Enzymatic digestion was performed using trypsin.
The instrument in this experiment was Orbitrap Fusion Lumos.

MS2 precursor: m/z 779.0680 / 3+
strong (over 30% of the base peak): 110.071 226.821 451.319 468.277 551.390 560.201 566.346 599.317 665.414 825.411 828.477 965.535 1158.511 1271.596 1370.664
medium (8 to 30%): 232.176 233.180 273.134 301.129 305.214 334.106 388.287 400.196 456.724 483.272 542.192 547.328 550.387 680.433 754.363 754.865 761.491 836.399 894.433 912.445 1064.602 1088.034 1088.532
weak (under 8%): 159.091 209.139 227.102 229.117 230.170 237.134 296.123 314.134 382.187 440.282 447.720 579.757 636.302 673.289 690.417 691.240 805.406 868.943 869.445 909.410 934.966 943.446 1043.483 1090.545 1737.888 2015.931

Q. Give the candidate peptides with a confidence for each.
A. (+304.21)-YMPESMDIVHYVDK(+304.21) [0.99]

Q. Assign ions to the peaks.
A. 451.319 -> y1, 566.346 -> y2, 665.414 -> y3, 828.477 -> y4, 965.535 -> y5, 483.272 -> y5^2, 1064.602 -> y6, 868.943 -> y12^2, 468.277 -> b1, 599.317 -> b2, 825.411 -> b4, 912.445 -> b5, 1043.483 -> b6, 1158.511 -> b7, 1271.596 -> b8, 1370.664 -> b9, 754.363 -> b10^2, 894.433 -> b5-H2O, 440.282 -> a1, 209.139 -> int(VH-CO), 227.102 -> int(PE), 229.117 -> int(DI), 237.134 -> int(VH), 273.134 -> int(HY-CO), 296.123 -> int(PES-H2O), 301.129 -> int(HY), 314.134 -> int(PES), 334.106 -> int(SMD), 400.196 -> int(VHY), 560.201 -> int(PESMD), 673.289 -> int(PESMDI), 110.071 -> immonium H, 305.214 -> whole tag, 754.865 -> b10^2+i, 869.445 -> y12^2+i